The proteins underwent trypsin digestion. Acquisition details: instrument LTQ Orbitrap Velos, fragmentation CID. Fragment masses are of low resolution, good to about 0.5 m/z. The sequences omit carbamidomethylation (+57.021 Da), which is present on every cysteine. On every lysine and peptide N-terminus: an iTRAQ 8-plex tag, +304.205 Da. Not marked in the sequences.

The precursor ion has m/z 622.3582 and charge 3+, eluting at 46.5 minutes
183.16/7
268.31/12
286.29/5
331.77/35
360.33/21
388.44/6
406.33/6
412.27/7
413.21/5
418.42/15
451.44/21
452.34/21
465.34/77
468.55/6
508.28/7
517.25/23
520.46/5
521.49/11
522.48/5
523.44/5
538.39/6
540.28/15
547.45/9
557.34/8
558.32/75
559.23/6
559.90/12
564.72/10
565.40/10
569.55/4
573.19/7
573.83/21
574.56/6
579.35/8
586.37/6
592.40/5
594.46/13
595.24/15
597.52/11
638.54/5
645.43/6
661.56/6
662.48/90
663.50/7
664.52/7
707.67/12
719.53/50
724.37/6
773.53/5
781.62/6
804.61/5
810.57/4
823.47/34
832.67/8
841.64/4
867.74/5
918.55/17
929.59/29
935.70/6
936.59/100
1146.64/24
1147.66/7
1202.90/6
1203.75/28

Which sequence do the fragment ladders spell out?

The precursor is at m/z 622.3582, its charge is 3+, and its neutral mass is 1864.053 Da.

The y ions, taken from the C-terminus, build up from water plus a proton (19.018):
y1 451.44: +432.42 = K(+304.21)
y2 565.40: +113.96 = N
y3 662.48: +97.08 = P
y4 719.53: +57.05 = G
y5 832.67: +113.14 = L/I
y6 929.59: +96.92 = P
How far from the last y ion to MH+? 935.47 = a gap of unknown composition

b ions in order from the N-terminus, measured from a proton (1.007):
b1 418.42: +417.41 = L/I with the terminal +304.21
b2 547.45: +129.03 = E
b4 823.47: +276.02 = a gap (could be E + F, or E + M(+15.99), or L/I + Y, in either order)
b5 936.59: +113.12 = L/I
b7 1146.64: +210.05 = a gap (could be L/I + P, in either order)
b8 1203.75: +57.11 = G
(MH+ - H2O) less the final b ion: 643.30 = a gap of unknown composition

Sequence with mass gaps: LE[gap 276.02]LPLGPNK. Any L could be I.

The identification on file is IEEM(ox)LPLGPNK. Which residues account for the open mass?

276.02 = EM(ox) (calculated 276.078)
Whole peptide: calculated 1864.059 Da, measured 1864.053.

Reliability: high, 99%
Ion assignments: 331.77 y3 2+, 360.33 y4 2+, 418.42 b1, 451.44 y1, 465.34 y6 2+, 517.25 b6 2+, 547.45 b2, 565.40 y2, 573.83 b7 2+, 595.24 y8 2+, 645.43 y3-NH3, 662.48 y3, 663.50 y3 iso1, 719.53 y4, 724.37 y10 2+, 823.47 b4, 832.67 y5, 918.55 b5-H2O, 929.59 y6, 936.59 b5, 1146.64 b7, 1147.66 b7 iso1, 1203.75 b8